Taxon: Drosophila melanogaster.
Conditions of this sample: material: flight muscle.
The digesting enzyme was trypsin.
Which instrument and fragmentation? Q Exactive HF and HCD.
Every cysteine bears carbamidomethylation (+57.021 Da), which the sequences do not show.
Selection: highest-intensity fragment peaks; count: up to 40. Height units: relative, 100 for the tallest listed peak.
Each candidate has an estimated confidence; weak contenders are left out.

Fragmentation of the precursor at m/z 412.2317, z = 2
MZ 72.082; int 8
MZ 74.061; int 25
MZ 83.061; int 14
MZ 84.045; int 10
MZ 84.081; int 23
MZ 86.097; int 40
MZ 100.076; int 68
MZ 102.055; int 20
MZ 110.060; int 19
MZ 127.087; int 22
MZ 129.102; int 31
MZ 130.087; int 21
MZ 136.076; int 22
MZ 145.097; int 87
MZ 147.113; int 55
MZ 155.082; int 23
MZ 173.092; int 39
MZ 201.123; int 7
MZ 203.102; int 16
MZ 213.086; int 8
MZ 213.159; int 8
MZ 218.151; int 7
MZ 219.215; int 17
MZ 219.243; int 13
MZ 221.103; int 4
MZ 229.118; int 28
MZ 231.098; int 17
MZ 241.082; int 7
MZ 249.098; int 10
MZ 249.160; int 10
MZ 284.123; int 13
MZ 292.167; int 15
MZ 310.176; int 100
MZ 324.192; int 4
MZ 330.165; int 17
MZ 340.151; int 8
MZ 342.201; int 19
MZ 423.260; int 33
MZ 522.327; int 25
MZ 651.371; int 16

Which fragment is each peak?
- immonium V, 72.082
- immonium T, 74.061
- immonium E-H2O, 84.045
- immonium K-NH3, 84.081
- immonium L/I, 86.097
- immonium E, 102.055
- y_1-H2O, 129.102
- y_1-NH3, 130.087
- immonium Y, 136.076
- a_2, 145.097
- y_1, 147.113
- b_2-H2O, 155.082
- b_2, 173.092
- internal-EV-CO, 201.123
- internal-TE-CO, 203.102
- internal-TE-H2O, 213.086
- internal-VI, 213.159
- internal-EV, 229.118
- internal-TE, 231.098
- b_3-H2O, 284.123
- y_2-H2O, 292.167
- y_2, 310.176
- internal-EVI-H2O, 324.192
- internal-TEV, 330.165
- internal-EVI, 342.201
- y_3, 423.260
- y_4, 522.327
- y_5, 651.371

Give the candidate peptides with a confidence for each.
ATEVIYK (firm, 99%)

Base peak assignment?
The ion at m/z 310.176 is y_2, corresponding to the last 2 residues (YK), charge 1+.

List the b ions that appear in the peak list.
b2.

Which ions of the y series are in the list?
y1, y2, y3, y4 and y5.